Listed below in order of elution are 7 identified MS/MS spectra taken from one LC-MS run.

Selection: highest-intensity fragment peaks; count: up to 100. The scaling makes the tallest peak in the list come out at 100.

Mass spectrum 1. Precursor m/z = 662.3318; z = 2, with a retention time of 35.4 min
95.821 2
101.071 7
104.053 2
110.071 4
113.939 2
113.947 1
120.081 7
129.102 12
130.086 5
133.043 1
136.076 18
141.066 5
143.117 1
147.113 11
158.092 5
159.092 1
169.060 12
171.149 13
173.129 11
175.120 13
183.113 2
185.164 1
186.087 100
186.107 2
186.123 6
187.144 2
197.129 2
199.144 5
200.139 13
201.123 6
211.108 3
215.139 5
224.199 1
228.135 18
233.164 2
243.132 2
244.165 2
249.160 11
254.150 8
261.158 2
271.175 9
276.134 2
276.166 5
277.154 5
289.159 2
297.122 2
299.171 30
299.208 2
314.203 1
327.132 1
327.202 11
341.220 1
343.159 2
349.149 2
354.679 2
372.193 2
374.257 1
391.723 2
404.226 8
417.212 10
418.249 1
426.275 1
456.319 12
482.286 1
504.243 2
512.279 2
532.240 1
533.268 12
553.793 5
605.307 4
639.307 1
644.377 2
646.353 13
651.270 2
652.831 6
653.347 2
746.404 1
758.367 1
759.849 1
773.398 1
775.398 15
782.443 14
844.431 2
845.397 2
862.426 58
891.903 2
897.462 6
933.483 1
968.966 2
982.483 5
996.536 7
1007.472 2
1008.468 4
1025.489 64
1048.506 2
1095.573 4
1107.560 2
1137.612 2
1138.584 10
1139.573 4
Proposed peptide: ANIYSELQ[+0.9840]QTR (prob. 95%)
Modifications: deamidation on Q8
Formula: C56H90N16O21
Cleavages seen: 9 of 10
Protein's organism: Psylliodes chrysocephalus
Residues the ladder does not order: A1-N2
What each peak is: 175.120 (y(1)) | 276.166 (y(2)) | 404.226 (y(3)) | 533.268 (y(4)) | 646.353 (y(5)) | 775.398 (y(6)) | 862.426 (y(7)) | 1025.489 (y(8)) | 1138.584 (y(9)) | 186.087 (b(2)) | 299.171 (b(3)) | 1048.506 (b(9)) | 758.367 (y(6)-NH3) | 845.397 (y(7)-NH3) | 1007.472 (y(8)-H2O) | 1008.468 (y(8)-NH3) | 504.243 (y(8)-H2O^2) | 169.060 (b(2)-NH3) | 532.240 (b(5)-NH3) | 158.092 (a(2)) | 271.175 (a(3)) | 200.139 (int(NI-CO)) | 215.139 (int(EL-CO)) | 228.135 (int(NI)) | 243.132 (int(EL)) | 249.160 (int(IY-CO)) | 277.154 (int(IY)) | 101.071 (imm. Q) | 136.076 (imm. Y)

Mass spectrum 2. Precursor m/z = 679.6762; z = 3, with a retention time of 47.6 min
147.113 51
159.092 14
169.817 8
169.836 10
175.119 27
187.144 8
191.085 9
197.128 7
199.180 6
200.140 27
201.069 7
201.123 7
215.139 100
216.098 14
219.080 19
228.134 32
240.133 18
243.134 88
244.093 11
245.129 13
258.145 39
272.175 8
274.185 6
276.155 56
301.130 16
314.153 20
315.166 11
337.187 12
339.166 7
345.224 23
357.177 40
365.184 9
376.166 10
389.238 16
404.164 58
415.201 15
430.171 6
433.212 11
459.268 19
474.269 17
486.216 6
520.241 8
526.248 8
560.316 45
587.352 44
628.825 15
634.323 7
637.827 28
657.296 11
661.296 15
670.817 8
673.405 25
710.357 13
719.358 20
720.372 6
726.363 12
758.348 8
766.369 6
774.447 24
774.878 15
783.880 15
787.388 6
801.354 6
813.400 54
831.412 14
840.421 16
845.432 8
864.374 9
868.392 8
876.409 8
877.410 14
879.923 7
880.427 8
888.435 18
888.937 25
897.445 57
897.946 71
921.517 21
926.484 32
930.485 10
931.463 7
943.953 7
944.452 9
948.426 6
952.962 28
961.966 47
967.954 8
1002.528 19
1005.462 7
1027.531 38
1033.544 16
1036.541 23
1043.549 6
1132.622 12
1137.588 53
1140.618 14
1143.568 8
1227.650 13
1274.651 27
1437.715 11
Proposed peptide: IENLEYHTDFTLTNAVR selected as M+1 (prob. 99%)
Modifications: none
Formula: C90H138N24O30
Cleavages seen: 16 of 16
Protein's organism: Psylliodes chrysocephalus
Residues the ladder does not order: none
What each peak is: 175.119 (y(1)) | 274.185 (y(2)) | 345.224 (y(3)) | 459.268 (y(4)) | 560.316 (y(5)) | 673.405 (y(6)) | 774.447 (y(7)) | 921.517 (y(8)) | 1036.541 (y(9)) | 1137.588 (y(10)) | 1274.651 (y(11)) | 637.827 (y(11)^2) | 1437.715 (y(12)) | 719.358 (y(12)^2) | 783.880 (y(13)^2) | 840.421 (y(14)^2) | 897.445 (y(15)^2) | 961.966 (y(16)^2) | 243.134 (b(2)) | 357.177 (b(3)) | 628.825 (y(11)-H2O^2) | 710.357 (y(12)-H2O^2) | 774.878 (y(13)-H2O^2) | 831.412 (y(14)-H2O^2) | 888.435 (y(15)-H2O^2) | 888.937 (y(15)-NH3^2) | 952.962 (y(16)-H2O^2) | 339.166 (b(3)-H2O) | 215.139 (a(2)) | 200.140 (int(NL-CO)) | 216.098 (int(TN)) | 228.134 (int(NL)) | 244.093 (int(EN)) | 301.130 (int(YH)) | 430.171 (int(EYH)) | 486.216 (int(ENLE)) | 520.241 (int(NLEY)) | 897.946 (y(15)^2 M+1)

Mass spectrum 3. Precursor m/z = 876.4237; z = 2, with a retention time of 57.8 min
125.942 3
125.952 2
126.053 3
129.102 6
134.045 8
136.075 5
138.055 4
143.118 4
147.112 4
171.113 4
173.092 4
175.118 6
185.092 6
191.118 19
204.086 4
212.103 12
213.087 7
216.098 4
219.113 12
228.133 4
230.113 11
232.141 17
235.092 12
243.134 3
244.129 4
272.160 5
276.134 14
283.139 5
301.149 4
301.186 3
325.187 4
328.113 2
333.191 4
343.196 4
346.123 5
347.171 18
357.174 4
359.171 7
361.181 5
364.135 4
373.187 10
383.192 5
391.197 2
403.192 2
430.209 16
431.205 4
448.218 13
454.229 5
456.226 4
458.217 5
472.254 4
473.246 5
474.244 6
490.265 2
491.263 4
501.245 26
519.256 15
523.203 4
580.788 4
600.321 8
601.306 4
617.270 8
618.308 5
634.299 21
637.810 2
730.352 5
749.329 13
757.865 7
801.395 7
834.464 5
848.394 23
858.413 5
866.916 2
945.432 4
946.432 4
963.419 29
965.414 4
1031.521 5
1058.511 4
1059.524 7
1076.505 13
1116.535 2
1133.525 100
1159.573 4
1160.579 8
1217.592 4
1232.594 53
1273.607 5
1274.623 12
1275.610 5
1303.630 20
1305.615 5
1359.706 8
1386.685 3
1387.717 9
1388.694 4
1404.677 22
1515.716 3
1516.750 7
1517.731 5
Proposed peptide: AFQTAVGLDVDC[+57.0215]LEGR selected as M+1 (prob. 99%)
Modifications: carbamidomethylation on C12
Formula: C74H119N21O26S
Cleavages seen: 13 of 15
Protein's organism: Psylliodes chrysocephalus
Residues the ladder does not order: A1-F2, C12-L13
What each peak is: 175.118 (y(1)) | 232.141 (y(2)) | 361.181 (y(3)) | 634.299 (y(5)) | 749.329 (y(6)) | 848.394 (y(7)) | 963.419 (y(8)) | 1076.505 (y(9)) | 1133.525 (y(10)) | 1232.594 (y(11)) | 1303.630 (y(12)) | 1404.677 (y(13)) | 219.113 (b(2)) | 347.171 (b(3)) | 448.218 (b(4)) | 519.256 (b(5)) | 617.270 (y(5)-NH3) | 1515.716 (y(14)-NH3) | 757.865 (y(14)-H2O^2) | 430.209 (b(4)-H2O) | 501.245 (b(5)-H2O) | 191.118 (a(2)) | 491.263 (a(5)) | 866.916 (precursor-H2O^2) | 143.118 (int(AV-CO)) | 171.113 (int(AV)) | 173.092 (int(TA)) | 212.103 (int(QT-H2O)) | 228.133 (int(AVG)) | 230.113 (int(QT)) | 243.134 (int(LE)) | 272.160 (int(TAV)) | 276.134 (int(FQ)) | 283.139 (int(QTA-H2O)) | 301.149 (int(QTA))

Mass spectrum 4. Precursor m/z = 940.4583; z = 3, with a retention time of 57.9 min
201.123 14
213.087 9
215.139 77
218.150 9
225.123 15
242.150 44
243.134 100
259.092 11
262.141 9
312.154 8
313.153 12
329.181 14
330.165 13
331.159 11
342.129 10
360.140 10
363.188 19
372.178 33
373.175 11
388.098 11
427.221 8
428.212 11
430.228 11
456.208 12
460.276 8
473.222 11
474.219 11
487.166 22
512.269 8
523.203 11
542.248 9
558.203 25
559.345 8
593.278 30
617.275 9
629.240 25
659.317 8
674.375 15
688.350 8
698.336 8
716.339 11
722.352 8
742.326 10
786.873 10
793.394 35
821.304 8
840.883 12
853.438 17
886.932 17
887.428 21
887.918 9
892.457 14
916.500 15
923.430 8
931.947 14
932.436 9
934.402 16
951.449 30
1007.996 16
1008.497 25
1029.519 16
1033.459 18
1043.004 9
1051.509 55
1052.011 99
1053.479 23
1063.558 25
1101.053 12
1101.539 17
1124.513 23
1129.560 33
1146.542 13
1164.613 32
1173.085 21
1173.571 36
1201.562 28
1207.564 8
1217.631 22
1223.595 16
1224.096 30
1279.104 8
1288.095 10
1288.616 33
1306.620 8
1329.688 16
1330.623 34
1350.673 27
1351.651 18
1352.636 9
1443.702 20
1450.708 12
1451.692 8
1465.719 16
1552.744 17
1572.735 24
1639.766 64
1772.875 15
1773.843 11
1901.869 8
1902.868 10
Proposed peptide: LEETSGVSIESIEIEGDHVSITETDK selected as M+2 (prob. 99%)
Modifications: none
Formula: C118H193N29O50
Cleavages seen: 20 of 25
Protein's organism: Psylliodes chrysocephalus
Residues the ladder does not order: S11-I12, G16-D17, S20-I21, T22-E23, D25-K26
What each peak is: 262.141 (y(2)) | 363.188 (y(3)) | 593.278 (y(5)) | 793.394 (y(7)) | 892.457 (y(8)) | 1029.519 (y(9)) | 1201.562 (y(11)) | 1330.623 (y(12)) | 1443.702 (y(13)) | 722.352 (y(13)^2) | 1572.735 (y(14)) | 786.873 (y(14)^2) | 1772.875 (y(16)) | 886.932 (y(16)^2) | 1901.869 (y(17)) | 951.449 (y(17)^2) | 1007.996 (y(18)^2) | 1051.509 (y(19)^2) | 1101.053 (y(20)^2) | 1129.560 (y(21)^2) | 1173.085 (y(22)^2) | 1223.595 (y(23)^2) | 1288.095 (y(24)^2) | 1352.636 (y(25)^2) | 243.134 (b(2)) | 372.178 (b(3)) | 473.222 (b(4)) | 617.275 (b(6)) | 716.339 (b(7)) | 474.219 (y(4)-H2O) | 688.350 (y(6)-H2O) | 1043.004 (y(19)-NH3^2) | 1279.104 (y(24)-H2O^2) | 225.123 (b(2)-H2O) | 542.248 (b(5)-H2O) | 698.336 (b(7)-H2O) | 215.139 (a(2)) | 201.123 (int(SI)) | 259.092 (int(EE)) | 312.154 (int(SIE-H2O)) | 330.165 (int(SIE)) | 331.159 (int(SGVS)) | 342.129 (int(EET-H2O)) | 360.140 (int(EET)) | 887.428 (y(16)^2 M+1) | 1008.497 (y(18)^2 M+1) | 1052.011 (y(19)^2 M+1) | 1224.096 (y(23)^2 M+1) | 1902.868 (y(17) M+1)

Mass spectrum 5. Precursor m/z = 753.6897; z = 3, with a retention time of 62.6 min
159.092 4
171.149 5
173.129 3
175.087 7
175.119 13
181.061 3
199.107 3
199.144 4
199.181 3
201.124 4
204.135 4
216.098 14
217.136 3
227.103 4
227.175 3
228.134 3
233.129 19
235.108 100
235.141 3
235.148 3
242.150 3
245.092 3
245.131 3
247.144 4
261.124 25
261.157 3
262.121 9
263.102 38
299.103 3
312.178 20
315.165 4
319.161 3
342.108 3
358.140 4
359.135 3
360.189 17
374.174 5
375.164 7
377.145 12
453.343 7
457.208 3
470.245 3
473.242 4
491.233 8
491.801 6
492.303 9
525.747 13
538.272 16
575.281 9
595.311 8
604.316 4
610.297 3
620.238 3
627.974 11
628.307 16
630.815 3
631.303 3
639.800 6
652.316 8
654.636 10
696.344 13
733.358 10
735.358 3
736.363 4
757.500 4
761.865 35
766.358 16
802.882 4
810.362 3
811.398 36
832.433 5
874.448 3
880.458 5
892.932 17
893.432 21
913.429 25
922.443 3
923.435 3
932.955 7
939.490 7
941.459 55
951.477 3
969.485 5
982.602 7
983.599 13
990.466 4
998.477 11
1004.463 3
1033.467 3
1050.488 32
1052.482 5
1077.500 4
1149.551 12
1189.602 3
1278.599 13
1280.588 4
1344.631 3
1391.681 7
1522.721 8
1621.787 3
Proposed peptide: DFNPYVMLEVHFNNPEHR selected as M+1 (prob. 99%)
Modifications: none
Formula: C102H144N28O29S
Cleavages seen: 15 of 17
Protein's organism: Psylliodes chrysocephalus
Residues the ladder does not order: D1-F2, P15-E16
What each peak is: 175.119 (y(1)) | 312.178 (y(2)) | 538.272 (y(4)) | 652.316 (y(5)) | 766.358 (y(6)) | 913.429 (y(7)) | 1050.488 (y(8)) | 525.747 (y(8)^2) | 1149.551 (y(9)) | 575.281 (y(9)^2) | 1278.599 (y(10)) | 639.800 (y(10)^2) | 1391.681 (y(11)) | 696.344 (y(11)^2) | 1522.721 (y(12)) | 761.865 (y(12)^2) | 1621.787 (y(13)) | 811.398 (y(13)^2) | 892.932 (y(14)^2) | 941.459 (y(15)^2) | 627.974 (y(15)^3) | 998.477 (y(16)^2) | 263.102 (b(2)) | 377.145 (b(3)) | 261.124 (y(4)-NH3^2) | 1033.467 (y(8)-NH3) | 802.882 (y(13)-NH3^2) | 245.092 (b(2)-H2O) | 359.135 (b(3)-H2O) | 620.238 (b(5)-NH3) | 235.108 (a(2)) | 199.107 (int(PE-CO)) | 217.136 (int(ML-CO)) | 227.103 (int(PE)) | 245.131 (int(ML)) | 262.121 (int(FN)) | 360.189 (int(PYV)) | 374.174 (int(MLE)) | 375.164 (int(NPY)) | 473.242 (int(VMLE)) | 491.233 (int(PYVM)) | 604.316 (int(PYVML)) | 733.358 (int(PYVMLE)) | 628.307 (y(15)^3 M+1) | 893.432 (y(14)^2 M+1)

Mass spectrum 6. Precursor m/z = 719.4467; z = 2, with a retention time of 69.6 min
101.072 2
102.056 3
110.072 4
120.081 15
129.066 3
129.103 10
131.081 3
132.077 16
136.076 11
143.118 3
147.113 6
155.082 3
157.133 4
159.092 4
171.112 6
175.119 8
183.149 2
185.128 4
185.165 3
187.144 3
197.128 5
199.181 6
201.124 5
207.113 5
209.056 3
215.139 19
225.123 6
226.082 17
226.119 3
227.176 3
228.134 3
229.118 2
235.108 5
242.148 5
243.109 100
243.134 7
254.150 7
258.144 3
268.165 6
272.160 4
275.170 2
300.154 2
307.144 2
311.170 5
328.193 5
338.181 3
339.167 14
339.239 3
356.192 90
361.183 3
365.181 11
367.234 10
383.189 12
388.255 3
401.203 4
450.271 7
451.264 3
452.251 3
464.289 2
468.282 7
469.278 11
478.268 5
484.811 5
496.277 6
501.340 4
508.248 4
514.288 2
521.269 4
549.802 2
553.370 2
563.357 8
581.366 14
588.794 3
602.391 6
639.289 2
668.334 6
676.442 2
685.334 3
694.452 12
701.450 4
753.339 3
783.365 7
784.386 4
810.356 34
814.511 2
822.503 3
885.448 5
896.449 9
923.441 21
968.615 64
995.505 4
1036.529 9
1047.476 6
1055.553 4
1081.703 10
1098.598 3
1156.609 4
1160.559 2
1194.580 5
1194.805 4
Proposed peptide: NQLLPGIVTLIQK selected as M+1 (prob. 99%)
Modifications: none
Formula: C66H117N17O18
Cleavages seen: 9 of 12
Protein's organism: Psylliodes chrysocephalus
Residues the ladder does not order: N1-Q2, P5-I7
What each peak is: 147.113 (y(1)) | 275.170 (y(2)) | 388.255 (y(3)) | 501.340 (y(4)) | 602.391 (y(5)) | 701.450 (y(6)) | 968.615 (y(9)) | 484.811 (y(9)^2) | 1081.703 (y(10)) | 243.109 (b(2)) | 356.192 (b(3)) | 469.278 (b(4)) | 129.103 (y(1)-H2O) | 258.144 (y(2)-NH3) | 226.082 (b(2)-NH3) | 338.181 (b(3)-H2O) | 339.167 (b(3)-NH3) | 451.264 (b(4)-H2O) | 452.251 (b(4)-NH3) | 328.193 (a(3)) | 143.118 (int(GI-CO)) | 155.082 (int(PG)) | 171.112 (int(GI)) | 187.144 (int(TL-CO)) | 197.128 (int(TL-H2O)) | 199.181 (int(LL-CO)) | 201.124 (int(VT)) | 215.139 (int(TL)) | 227.176 (int(LL)) | 242.148 (int(QL)) | 268.165 (int(LPG)) | 367.234 (int(PGIV)) | 468.282 (int(PGIVT)) | 581.366 (int(PGIVTL)) | 101.072 (imm. Q)

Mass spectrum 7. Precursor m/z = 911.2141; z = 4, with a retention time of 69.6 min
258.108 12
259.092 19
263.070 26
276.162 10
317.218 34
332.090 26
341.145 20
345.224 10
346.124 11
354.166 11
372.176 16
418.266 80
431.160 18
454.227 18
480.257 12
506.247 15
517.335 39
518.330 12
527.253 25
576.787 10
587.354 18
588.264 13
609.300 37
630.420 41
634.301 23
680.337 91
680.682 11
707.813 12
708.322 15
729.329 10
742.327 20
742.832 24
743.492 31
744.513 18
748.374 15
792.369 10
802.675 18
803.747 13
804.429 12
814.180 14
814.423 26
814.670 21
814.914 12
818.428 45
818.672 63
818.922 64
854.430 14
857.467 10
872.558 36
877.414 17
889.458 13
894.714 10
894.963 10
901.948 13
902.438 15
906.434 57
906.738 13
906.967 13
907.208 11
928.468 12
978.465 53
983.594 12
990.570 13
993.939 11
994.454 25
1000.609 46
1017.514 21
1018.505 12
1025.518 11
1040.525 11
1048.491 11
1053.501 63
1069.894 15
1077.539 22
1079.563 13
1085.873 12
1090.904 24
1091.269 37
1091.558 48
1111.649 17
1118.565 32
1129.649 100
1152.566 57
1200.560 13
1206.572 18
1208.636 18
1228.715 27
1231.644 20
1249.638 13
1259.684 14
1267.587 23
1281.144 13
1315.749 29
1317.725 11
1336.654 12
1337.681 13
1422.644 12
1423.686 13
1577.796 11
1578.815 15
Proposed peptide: GPIETEKRASIHAEAPEFVDM[+15.9949]SVEQEILVTGIK selected as M+2 (prob. 90%)
Modifications: oxidation on M21
Formula: C159H259N41O54S
Cleavages seen: 10 of 32
Protein's organism: Psylliodes chrysocephalus
Residues the ladder does not order: G1-A15, P16-V19, D20-M21, Q25-I27, G31-K33
What each peak is: 317.218 (y(3)) | 418.266 (y(4)) | 517.335 (y(5)) | 630.420 (y(6)) | 1000.609 (y(9)) | 1129.649 (y(10)) | 1228.715 (y(11)) | 1315.749 (y(12)) | 1577.796 (y(14)) | 1025.518 (y(18)^2) | 1206.572 (b(22)^2) | 1111.649 (y(10)-H2O) | 1152.566 (y(21)-NH3^2) | 894.714 (precursor-CH4SO^4) | 588.264 (int(PEFVD)) | 894.963 (precursor-CH4SO^4 M+1)

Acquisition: The sample derives from Psylliodes chrysocephalus. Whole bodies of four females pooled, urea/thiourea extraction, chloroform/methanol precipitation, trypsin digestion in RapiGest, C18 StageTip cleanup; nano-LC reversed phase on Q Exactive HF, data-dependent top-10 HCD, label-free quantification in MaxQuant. The sample: material: whole body, adult females (pool of 4). Digestion enzyme: trypsin. Fragmentation mode: HCD.